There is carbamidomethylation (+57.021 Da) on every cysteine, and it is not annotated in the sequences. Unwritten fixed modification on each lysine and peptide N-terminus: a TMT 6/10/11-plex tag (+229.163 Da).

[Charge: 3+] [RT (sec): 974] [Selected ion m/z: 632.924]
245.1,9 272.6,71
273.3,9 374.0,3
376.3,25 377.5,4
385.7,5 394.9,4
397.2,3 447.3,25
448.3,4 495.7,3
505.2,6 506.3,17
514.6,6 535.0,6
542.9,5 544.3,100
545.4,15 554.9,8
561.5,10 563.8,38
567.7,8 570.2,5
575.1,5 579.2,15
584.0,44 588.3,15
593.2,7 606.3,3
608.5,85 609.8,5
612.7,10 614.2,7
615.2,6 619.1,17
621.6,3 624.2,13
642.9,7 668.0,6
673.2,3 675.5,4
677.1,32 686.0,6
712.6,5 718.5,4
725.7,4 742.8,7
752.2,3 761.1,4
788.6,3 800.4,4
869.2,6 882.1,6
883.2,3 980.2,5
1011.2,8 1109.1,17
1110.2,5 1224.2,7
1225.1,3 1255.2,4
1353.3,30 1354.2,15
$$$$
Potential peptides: {"GDS[+79.9663]DS[+79.9663]EEDEPAK": 0.99}
Elemental formula: C65[13C]8H117N15[15N]2O37P2 | Calculated monoisotopic mass: 1895.7481 Da | Matched intensity: 56% | Protein: Papillary Renal Cell carcinoma (Translocation-associated) (Prcc, Q9EQC8) | Residues: 155-166 | Organism: Mus musculus | Observed mass: 1895.750 Da
Fragment matches: y1 at 376.3, y2 at 447.3, y3 at 544.3, y3^2+ at 272.6, y4 at 673.2, b6 at 980.2, b7 at 1109.1, b7^2+ at 554.9, b8 at 1224.2, b8^2+ at 612.7, b9 at 1353.3, b9^2+ at 677.1, b10^2+ at 725.7, b11^2+ at 761.1, b6-98 at 882.1, b7-98 at 1011.2, b7-98^2+ at 506.3, b8-98^2+ at 563.8, b11-18^2+ at 752.2, y1 isotope at 377.5, y2 isotope at 448.3, y3 isotope at 545.4, b6-98 isotope at 883.2, b7 isotope at 1110.2, b8 isotope at 1225.1, b9 isotope at 1354.2

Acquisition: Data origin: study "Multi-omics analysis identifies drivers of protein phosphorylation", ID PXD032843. This one is from Mus musculus. Sample details: strain: Collaborative Cross strains (mixed in multiplex); material: liver; treatment: fasted 6 hours; extract: Fe-NTA phosphopeptide enrichment; multiplexed samples: male and female mice of 58 Collaborative Cross strains plus pooled reference. Enzyme used for proteolysis: trypsin. MS2 fragmentation method: CID. Fragments were measured at unit resolution, so match them within 0.5 m/z.